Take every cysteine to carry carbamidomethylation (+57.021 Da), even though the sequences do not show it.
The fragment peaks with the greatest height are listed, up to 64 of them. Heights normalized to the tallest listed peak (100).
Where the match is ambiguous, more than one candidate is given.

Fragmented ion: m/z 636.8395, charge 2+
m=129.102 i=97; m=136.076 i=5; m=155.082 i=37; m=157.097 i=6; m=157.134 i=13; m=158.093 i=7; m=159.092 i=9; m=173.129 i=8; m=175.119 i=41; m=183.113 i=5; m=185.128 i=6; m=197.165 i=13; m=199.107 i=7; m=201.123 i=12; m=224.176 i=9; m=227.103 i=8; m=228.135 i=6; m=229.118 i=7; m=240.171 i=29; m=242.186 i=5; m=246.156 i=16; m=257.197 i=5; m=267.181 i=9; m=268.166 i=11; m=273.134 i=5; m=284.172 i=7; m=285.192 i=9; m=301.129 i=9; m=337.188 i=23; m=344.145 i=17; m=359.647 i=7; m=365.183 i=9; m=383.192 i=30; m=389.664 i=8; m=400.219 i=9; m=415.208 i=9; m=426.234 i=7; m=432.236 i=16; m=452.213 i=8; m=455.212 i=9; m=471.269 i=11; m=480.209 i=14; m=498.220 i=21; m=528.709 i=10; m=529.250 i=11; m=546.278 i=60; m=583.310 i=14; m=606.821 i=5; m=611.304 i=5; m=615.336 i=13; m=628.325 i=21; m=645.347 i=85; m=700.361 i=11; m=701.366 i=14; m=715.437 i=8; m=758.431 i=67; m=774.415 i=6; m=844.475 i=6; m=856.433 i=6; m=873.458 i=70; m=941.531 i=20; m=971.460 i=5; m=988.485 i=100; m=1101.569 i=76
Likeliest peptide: [Carbamyl]-KLDDLVNWAR
Certainty: almost certain, 99%
Other possibilities: none in contention
Modified residues: carbamylation on the N-terminus
Calculated monoisotopic mass: 1271.6622 Da
Intensity explained: 62%
Organism: Homo sapiens
Precursor neutral mass: 1271.664 Da
Residues whose order the peaks leave open: none
Matched peaks: {"175.119": "y1", "246.156": "y2", "432.236": "y3", "546.278": "y4", "645.347": "y5", "758.431": "y6", "873.458": "y7", "988.485": "y8", "1101.569": "y9", "285.192": "b2", "400.219": "b3", "628.325": "b5", "158.093": "y1-NH3", "415.208": "y3-NH3", "529.250": "y4-NH3", "856.433": "y7-NH3", "971.460": "y8-NH3", "267.181": "b2-H2O", "268.166": "b2-NH3", "383.192": "b3-NH3", "498.220": "b4-NH3", "611.304": "b5-NH3", "257.197": "a2", "201.123": "int. LD-CO", "229.118": "int. LD", "273.134": "int. NW-CO", "301.129": "int. NW", "344.145": "int. LDD", "159.092": "imm. W"}

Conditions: The biological material was derived from Homo sapiens. Sample conditions: clinical group: histologically normal; time: adult; material: monocytes; extract: basic reversed-phase peptide fractionation; method: basic reversed-phase fractionation, LTQ Orbitrap Elite; fraction: 20. Ions fragmented via HCD.